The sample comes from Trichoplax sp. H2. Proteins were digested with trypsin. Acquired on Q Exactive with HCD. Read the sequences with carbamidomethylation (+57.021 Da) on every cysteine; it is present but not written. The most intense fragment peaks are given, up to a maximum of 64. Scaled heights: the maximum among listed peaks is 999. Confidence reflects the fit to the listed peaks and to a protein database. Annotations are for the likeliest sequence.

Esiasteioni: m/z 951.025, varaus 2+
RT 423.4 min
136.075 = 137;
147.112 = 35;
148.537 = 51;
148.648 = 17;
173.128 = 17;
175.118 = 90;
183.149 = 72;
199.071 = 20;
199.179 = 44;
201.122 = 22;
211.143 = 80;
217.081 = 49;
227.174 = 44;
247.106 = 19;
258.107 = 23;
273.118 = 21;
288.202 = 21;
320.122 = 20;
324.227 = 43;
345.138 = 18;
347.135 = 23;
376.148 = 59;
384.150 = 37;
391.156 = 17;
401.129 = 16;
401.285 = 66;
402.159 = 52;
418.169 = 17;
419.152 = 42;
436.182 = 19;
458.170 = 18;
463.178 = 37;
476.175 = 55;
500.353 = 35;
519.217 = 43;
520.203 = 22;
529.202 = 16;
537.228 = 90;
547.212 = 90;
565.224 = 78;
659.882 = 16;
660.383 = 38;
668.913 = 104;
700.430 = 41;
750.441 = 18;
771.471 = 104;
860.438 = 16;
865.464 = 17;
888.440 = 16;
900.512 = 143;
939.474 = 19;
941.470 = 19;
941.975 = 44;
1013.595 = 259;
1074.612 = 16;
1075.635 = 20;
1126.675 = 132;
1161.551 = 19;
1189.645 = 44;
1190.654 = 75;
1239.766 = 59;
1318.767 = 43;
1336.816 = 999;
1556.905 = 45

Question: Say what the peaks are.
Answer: 175.118 y1; 288.202 y2; 401.285 y3; 500.353 y4; 700.430 y6; 771.471 y7; 900.512 y8; 1013.595 y9; 1126.675 y10; 1239.766 y11; 1336.816 y12; 668.913 y12++; 750.441 y13++; 1556.905 y14; 258.107 b3; 345.138 b4; 402.159 b5; 565.224 b6; 888.440 b9; 384.150 b5-H2O; 547.212 b6-H2O; 537.228 a6; 183.149 int(PL-CO); 199.071 int(ES-H2O); 199.179 int(LI-CO); 211.143 int(PL); 217.081 int(ES); 227.174 int(LI); 324.227 int(PLI); 136.075 immonium Y

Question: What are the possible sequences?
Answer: GAESGYPLILEAAEVILR, probability 0.99

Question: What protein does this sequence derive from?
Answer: Multifunctional methyltransferase subunit TRM112-like protein (TRIADDRAFT_52665, B3RJT0, Trichoplax adhaerens), residues 15 to 32.

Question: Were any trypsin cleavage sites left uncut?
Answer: Zero missed sites.

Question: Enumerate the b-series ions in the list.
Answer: b3, b4, b5, b6 and b9.